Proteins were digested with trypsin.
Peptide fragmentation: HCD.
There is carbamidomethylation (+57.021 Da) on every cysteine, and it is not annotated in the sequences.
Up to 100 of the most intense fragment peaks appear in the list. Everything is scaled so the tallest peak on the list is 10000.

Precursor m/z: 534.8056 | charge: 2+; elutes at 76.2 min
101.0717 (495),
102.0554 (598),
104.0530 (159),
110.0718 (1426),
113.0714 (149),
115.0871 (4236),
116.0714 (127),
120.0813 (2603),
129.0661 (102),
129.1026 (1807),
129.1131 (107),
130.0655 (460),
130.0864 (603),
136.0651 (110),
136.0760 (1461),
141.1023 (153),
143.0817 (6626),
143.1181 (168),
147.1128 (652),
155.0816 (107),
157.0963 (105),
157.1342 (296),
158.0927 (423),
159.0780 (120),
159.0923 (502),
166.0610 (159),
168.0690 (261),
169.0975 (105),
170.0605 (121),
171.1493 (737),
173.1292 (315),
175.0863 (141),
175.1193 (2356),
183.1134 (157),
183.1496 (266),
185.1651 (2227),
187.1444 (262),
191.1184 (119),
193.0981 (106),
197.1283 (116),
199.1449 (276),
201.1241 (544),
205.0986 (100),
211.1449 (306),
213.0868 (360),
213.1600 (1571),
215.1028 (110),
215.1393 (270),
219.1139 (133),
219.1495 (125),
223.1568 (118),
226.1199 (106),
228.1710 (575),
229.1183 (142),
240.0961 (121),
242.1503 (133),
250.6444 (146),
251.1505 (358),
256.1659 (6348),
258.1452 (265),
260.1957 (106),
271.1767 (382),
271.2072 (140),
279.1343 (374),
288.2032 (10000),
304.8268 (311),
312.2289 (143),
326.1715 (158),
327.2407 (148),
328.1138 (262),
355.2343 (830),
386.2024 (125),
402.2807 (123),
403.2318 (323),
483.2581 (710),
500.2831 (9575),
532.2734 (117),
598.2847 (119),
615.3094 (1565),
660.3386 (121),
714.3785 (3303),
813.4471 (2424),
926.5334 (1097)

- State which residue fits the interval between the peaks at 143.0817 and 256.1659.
  The match is leucine or isoleucine (L/I): gap 113.0842, residue mass 113.0841.

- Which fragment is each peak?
  * 175.1193 = y1 +R
* 288.2032 = y2 +L
* 403.2318 = y3 +D
* 500.2831 = y4 +P
* 250.6444 = y4 2+
* 615.3094 = y5 +D
* 714.3785 = y6 +V
* 813.4471 = y7 +V
* 926.5334 = y8 +L
* 143.0817 = b1 +[Carbamyl]-V
* 256.1659 = b2 +L
* 355.2343 = b3 +V
* 158.0927 = y1-NH3
* 271.1767 = y2-NH3
* 386.2024 = y3-NH3
* 483.2581 = y4-NH3
* 598.2847 = y5-NH3
* 115.0871 = a1
* 228.1710 = a2
* 327.2407 = a3
* 171.1493 = internal-VV-CO
* 185.1651 = internal-LV-CO
* 199.1449 = internal-VV
* 201.1241 = internal-DL-CO
* 213.0868 = internal-DP
* 213.1600 = internal-LV
* 215.1028 = internal-VD
* 229.1183 = internal-DL
* 312.2289 = internal-LVV
* 326.1715 = internal-PDL
* 328.1138 = internal-DPD
* 129.1131 = imm R

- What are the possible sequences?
  [Carbamyl]-VLVVDPDLR (99%)

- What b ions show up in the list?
  b1, b2 and b3.

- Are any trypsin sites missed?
  None.

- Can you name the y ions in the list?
  y1, y2, y3, y4, y5, y6, y7 and y8.